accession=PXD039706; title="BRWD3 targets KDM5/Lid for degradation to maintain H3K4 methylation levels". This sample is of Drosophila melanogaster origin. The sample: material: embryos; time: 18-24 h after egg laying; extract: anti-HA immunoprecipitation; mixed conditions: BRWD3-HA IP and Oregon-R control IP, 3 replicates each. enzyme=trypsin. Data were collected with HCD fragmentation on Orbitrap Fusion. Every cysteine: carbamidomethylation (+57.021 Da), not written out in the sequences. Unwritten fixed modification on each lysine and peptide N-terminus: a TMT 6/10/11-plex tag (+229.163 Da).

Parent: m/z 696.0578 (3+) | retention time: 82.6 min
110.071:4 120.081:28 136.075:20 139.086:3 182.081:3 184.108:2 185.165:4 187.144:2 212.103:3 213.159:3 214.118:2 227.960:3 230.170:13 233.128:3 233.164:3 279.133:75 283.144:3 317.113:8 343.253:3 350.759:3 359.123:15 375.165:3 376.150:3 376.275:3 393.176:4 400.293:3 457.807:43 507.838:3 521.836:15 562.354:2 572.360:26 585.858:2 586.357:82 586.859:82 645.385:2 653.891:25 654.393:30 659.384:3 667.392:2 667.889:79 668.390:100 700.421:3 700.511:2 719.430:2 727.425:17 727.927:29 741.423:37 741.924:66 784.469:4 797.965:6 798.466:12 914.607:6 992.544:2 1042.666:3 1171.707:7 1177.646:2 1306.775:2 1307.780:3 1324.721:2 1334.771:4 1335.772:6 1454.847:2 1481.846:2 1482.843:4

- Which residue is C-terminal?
  It is tyrosine (Y).

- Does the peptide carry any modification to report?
  No modification to report.

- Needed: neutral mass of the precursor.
  2085.152 Da, where the mass equals 3 times (m/z − 1.00728).

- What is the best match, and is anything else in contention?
  LKVDQEYFLVNPY, probability 0.99

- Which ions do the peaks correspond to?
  {"immonium F": 120.081, "immonium Y": 136.075, "y1": 182.081, "internal NP-28": 184.108, "internal LV-28": 185.165, "internal NP": 212.103, "internal LV": 213.159, "internal VN": 214.118, "whole tag": 230.170, "y2": 279.133, "b1": 343.253, "b2^2+": 350.759, "y3-18": 375.165, "y3-17": 376.150, "y3": 393.176, "b3^2+": 400.293, "b4^2+": 457.807, "b5^2+": 521.836, "internal KVD": 572.360, "b6^2+": 586.357, "b6^2+ iso1": 586.859, "b7^2+": 667.889, "b7^2+ iso1": 668.390, "internal KVDQ": 700.421, "b2": 700.511, "b8^2+": 741.423, "b8^2+ iso1": 741.924, "b9^2+": 797.965, "b9^2+ iso1": 798.466, "b4": 914.607, "b5": 1042.666, "b6": 1171.707, "a7": 1306.775, "a7 iso1": 1307.780, "b7": 1334.771, "b7 iso1": 1335.772, "b8": 1481.846, "b8 iso1": 1482.843}

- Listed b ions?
  b1, b2, b3, b4, b5, b6, b7, b8 and b9.

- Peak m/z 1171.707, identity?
  The peak at m/z 1171.707 is b6: the first 6 residues (LKVDQE), charge 1+.